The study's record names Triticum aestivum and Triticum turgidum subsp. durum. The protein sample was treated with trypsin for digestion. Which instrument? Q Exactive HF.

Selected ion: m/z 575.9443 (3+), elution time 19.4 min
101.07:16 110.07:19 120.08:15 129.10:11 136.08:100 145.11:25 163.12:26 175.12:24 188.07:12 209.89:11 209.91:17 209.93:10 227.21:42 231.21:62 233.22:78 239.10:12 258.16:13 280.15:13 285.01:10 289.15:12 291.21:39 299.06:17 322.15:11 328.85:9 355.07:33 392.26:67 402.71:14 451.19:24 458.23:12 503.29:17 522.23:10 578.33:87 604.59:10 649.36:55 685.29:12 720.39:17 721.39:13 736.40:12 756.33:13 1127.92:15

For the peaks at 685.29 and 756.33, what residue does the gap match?
Observed difference: 71.04. Matching residue: alanine (A). Residue mass: 71.04.

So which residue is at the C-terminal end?
K, that is, lysine.

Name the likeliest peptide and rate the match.
[Acetyl]-ASNQNQASYAAGETK[iTRAQ4plex] [very high]

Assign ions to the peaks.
{"y1 +K[iTRAQ4plex]": 291.21, "y2 +T": 392.26, "y4 +GE": 578.33, "y5 +A": 649.36, "y6 +A": 720.39, "b6": 685.29, "b7 +A": 756.33, "y3-18": 503.29, "Imm-Q": 101.07, "Imm-Y": 136.08, "whole tag": 145.11}

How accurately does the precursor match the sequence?
That is an error of +1.3 ppm, since the calculated m/z is 575.9435.

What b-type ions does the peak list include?
b6 and b7.